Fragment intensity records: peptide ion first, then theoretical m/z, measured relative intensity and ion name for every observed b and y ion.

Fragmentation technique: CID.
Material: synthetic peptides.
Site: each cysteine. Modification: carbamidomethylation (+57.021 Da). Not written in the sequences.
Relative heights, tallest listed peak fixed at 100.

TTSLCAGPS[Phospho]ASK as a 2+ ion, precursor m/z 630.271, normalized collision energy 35
203.103, 20 [b2]
234.145, 16 [y2]
290.135, 5 [b3]
305.182, 9 [y3]
349.149, 1 [y7^2+]
403.219, 15 [b4]
429.165, 16 [y8^2+]
472.180, 36 [y4]
485.707, 7 [y9^2+]
529.223, 96 [y10^2+]
563.249, 97 [b5]
569.233, 46 [y5]
579.747, 36 [y11^2+]
634.286, 4 [b6]
691.308, 13 [b7]
697.292, 100 [y7]
788.361, 7 [b8]
857.322, 57 [y8]
955.359, 3 [b9]
970.406, 28 [y9]
1026.396, 4 [b10]
1057.438, 81 [y10]
1113.428, 8 [b11]
1158.486, 1 [y11]

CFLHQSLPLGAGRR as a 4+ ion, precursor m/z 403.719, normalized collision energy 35
175.119, 2 [y1]
230.143, 2 [y4^2+]
242.817, 12 [y7^3+]
258.654, 4 [y5^2+]
279.628, 15 [b4^2+]
308.106, 6 [b2]
315.196, 4 [y6^2+]
343.658, 5 [b5^2+]
352.209, 8 [y10^3+]
363.722, 100 [y7^2+]
387.174, 7 [b6^2+]
388.242, 3 [y3]
397.895, 9 [y11^3+]
420.264, 12 [y8^2+]
421.190, 5 [b3]
435.590, 55 [y12^3+]
443.716, 4 [b7^2+]
459.279, 1 [y4]
463.780, 18 [y9^2+]
479.919, 1 [b13^3+]
484.613, 12 [y13^3+]
516.300, 2 [y5]
527.809, 20 [y10^2+]
548.784, 1 [b9^2+]
558.249, 6 [b4]
577.295, 2 [b10^2+]
773.340, 3 [b6]

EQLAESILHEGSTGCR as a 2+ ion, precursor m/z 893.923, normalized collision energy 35
258.108, 1 [b2]
371.193, 2 [b3]
392.171, 3 [y3]
442.230, 3 [b4]
452.191, 2 [y8^2+]
493.219, 6 [y4]
508.733, 3 [y9^2+]
511.269, 1 [b9^2+]
565.275, 1 [y10^2+]
571.272, 2 [b5]
580.251, 6 [y5]
608.791, 4 [y11^2+]
637.272, 30 [y6]
647.817, 1 [b12^2+]
658.304, 2 [b6]
673.312, 5 [y12^2+]
708.830, 13 [y13^2+]
726.852, 4 [b14^2+]
765.372, 15 [y14^2+]
766.315, 39 [y7]
771.388, 5 [b7]
806.867, 1 [b15^2+]
829.402, 11 [y15^2+]
884.472, 100 [b8]
903.374, 45 [y8]
1016.458, 55 [y9]
1021.531, 12 [b9]
1129.542, 14 [y10]
1150.574, 16 [b10]
1207.595, 4 [b11]
1216.574, 26 [y11]
1294.627, 4 [b12]
1345.616, 13 [y12]
1416.654, 9 [y13]
1452.697, 1 [b14]
1529.738, 3 [y14]
1612.727, 3 [b15]

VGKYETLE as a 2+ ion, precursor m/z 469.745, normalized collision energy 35
148.060, 31 [y1]
157.097, 3 [b2]
261.145, 13 [y2]
285.192, 7 [b3]
339.676, 2 [b6^2+]
362.192, 10 [y3]
391.700, 2 [y6^2+]
396.219, 17 [b7^2+]
448.255, 15 [b4]
491.235, 3 [y4]
577.298, 21 [b5]
654.298, 7 [y5]
678.346, 22 [b6]
782.393, 14 [y6]
791.430, 100 [b7]
839.415, 26 [y7]

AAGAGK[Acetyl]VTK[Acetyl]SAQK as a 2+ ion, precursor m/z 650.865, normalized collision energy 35
200.103, 3 [b3]
249.637, 2 [b6^2+]
271.140, 7 [b4]
275.171, 14 [y2]
299.171, 3 [b7^2+]
328.162, 6 [b5]
346.208, 26 [y3]
402.235, 1 [y7^2+]
433.241, 54 [y4]
434.748, 1 [b9^2+]
478.264, 1 [b10^2+]
487.287, 5 [y8^2+]
498.267, 40 [b6]
513.783, 2 [b11^2+]
515.798, 13 [y9^2+]
551.317, 12 [y10^2+]
577.812, 3 [b12^2+]
579.828, 58 [y11^2+]
597.336, 56 [b7]
603.346, 36 [y5]
615.346, 9 [y12^2+]
698.383, 12 [b8]
704.394, 100 [y6]
803.462, 95 [y7]
868.489, 26 [b9]
955.521, 28 [b10]
973.568, 20 [y8]
1026.558, 22 [b11]
1030.589, 45 [y9]
1101.626, 2 [y10]
1154.616, 38 [b12]
1158.648, 3 [y11]

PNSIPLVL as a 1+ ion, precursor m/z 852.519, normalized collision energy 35
299.135, 5 [b3]
412.219, 17 [b4]
441.307, 100 [y4]
509.272, 2 [b5]
554.391, 4 [y5]
622.356, 8 [b6]
641.423, 2 [y6]
721.424, 79 [b7]

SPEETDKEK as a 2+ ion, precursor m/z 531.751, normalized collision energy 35
185.092, 11 [b2]
276.155, 8 [y2]
314.135, 14 [b3]
394.177, 2 [b7^2+]
404.250, 43 [y3]
439.709, 28 [y7^2+]
443.177, 16 [b4]
458.698, 2 [b8^2+]
488.235, 100 [y8^2+]
519.277, 14 [y4]
544.225, 3 [b5]
620.325, 36 [y5]
659.252, 40 [b6]
749.368, 34 [y6]
787.347, 11 [b7]
878.410, 39 [y7]
916.389, 26 [b8]

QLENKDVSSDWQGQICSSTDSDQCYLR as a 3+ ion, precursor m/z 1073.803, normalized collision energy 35
371.193, 3 [b3]
451.266, 12 [y3]
457.733, 1 [b8^2+]
471.211, 1 [y7^2+]
485.235, 5 [b4]
501.249, 3 [b9^2+]
558.762, 3 [b10^2+]
579.248, 4 [y9^2+]
611.297, 19 [y4]
613.330, 5 [b5]
651.802, 3 [b11^2+]
666.280, 4 [y11^2+]
715.831, 6 [b12^2+]
728.357, 9 [b6]
739.356, 26 [y5]
744.342, 8 [b13^2+]
746.296, 8 [y12^2+]
802.838, 20 [y13^2+]
808.371, 9 [b14^2+]
827.426, 24 [b7]
854.383, 16 [y6]
864.913, 37 [b15^2+]
866.867, 10 [y14^2+]
895.378, 50 [y15^2+]
914.458, 13 [b8]
941.415, 46 [y7]
944.928, 15 [b16^2+]
959.407, 27 [y16^2+]
988.444, 15 [b17^2+]
1001.490, 17 [b9]
1031.960, 22 [b18^2+]
1052.447, 75 [y17^2+]
1056.442, 100 [y8]
1082.484, 4 [b19^2+]
1109.960, 4 [y18^2+]
1116.517, 21 [b10]
1139.998, 18 [b20^2+]
1153.476, 21 [y19^2+]
1157.489, 29 [y9]
1183.514, 7 [b21^2+]
1196.992, 56 [y20^2+]
1241.027, 14 [b22^2+]
1244.521, 29 [y10]
1246.526, 22 [y21^2+]
1302.596, 12 [b11]
1304.040, 9 [y22^2+]
1305.056, 11 [b23^2+]
1331.553, 48 [y11]
1385.072, 3 [b24^2+]
1425.109, 1 [y24^2+]
1430.655, 15 [b12]
1466.603, 5 [b25^2+]
1487.676, 3 [b13]
1489.630, 19 [y25^2+]
1491.584, 76 [y12]
1523.146, 15 [b26^2+]
1546.172, 2 [y26^2+]
1604.668, 25 [y13]
1615.735, 8 [b14]
1728.819, 5 [b15]
1732.727, 3 [y14]
1789.748, 10 [y15]

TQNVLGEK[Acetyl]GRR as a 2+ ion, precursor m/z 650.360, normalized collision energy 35
230.114, 67 [b2]
331.220, 2 [y2]
344.156, 55 [b3]
372.709, 21 [y6^2+]
388.242, 14 [y3]
429.251, 25 [y7^2+]
443.225, 60 [b4]
456.743, 5 [b8^2+]
478.785, 36 [y8^2+]
485.254, 7 [b9^2+]
535.807, 50 [y9^2+]
556.309, 37 [b5]
558.347, 100 [y4]
563.304, 7 [b10^2+]
599.836, 36 [y10^2+]
613.330, 14 [b6]
687.390, 10 [y5]
742.373, 19 [b7]
744.411, 41 [y6]
857.495, 25 [y7]
912.479, 13 [b8]
956.564, 7 [y8]
969.500, 3 [b9]
1070.607, 12 [y9]
1125.601, 82 [b10]

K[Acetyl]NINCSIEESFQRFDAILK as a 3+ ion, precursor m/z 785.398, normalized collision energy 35
260.197, 2 [y2]
285.156, 11 [b2]
353.710, 2 [y6^2+]
380.176, 1 [b6^2+]
398.240, 10 [b3]
444.318, 6 [y4]
512.283, 4 [b4]
559.345, 1 [y5]
569.324, 1 [y9^2+]
612.840, 6 [y10^2+]
672.313, 4 [b5]
677.362, 6 [y11^2+]
682.811, 1 [b11^2+]
706.413, 1 [y6]
741.883, 15 [y12^2+]
759.345, 2 [b6]
798.425, 4 [y13^2+]
841.941, 22 [y14^2+]
862.515, 1 [y7]
872.429, 1 [b7]
898.425, 1 [b14^2+]
921.956, 33 [y15^2+]
955.939, 3 [b15^2+]
978.978, 100 [y16^2+]
991.457, 3 [b16^2+]
1001.472, 1 [b8]
1035.520, 87 [y17^2+]
1047.999, 4 [b17^2+]
1092.541, 22 [y18^2+]
1104.541, 3 [b18^2+]